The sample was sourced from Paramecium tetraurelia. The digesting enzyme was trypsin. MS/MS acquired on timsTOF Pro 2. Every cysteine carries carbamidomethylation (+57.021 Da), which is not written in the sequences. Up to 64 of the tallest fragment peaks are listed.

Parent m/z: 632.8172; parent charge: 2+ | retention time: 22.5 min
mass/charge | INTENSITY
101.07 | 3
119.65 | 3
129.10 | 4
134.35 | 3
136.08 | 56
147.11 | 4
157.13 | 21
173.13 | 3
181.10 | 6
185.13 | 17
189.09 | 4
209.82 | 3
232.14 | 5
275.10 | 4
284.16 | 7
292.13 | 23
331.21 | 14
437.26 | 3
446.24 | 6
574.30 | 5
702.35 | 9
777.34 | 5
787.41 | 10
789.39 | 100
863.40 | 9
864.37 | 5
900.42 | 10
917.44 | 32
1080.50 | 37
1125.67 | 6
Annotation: imm(Q) = 101.07; imm(Y) = 136.08; a2 = 157.13; b2 = 185.13; y2 = 232.14; YQ internal = 292.13; y3 = 331.21; y4 = 446.24; y5 = 574.30; y6 = 702.35; y7 = 789.39; y8-NH3 = 900.42; y8 = 917.44
Candidate sequences:
1) ALYQSQQDVGR: near certain, 99%
Mods: none
Elemental formula: C53H85N17O19
Calculated mass: 1263.6208 Da
Bonds covered: 8 of 10
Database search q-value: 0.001
Organism: Paramecium tetraurelia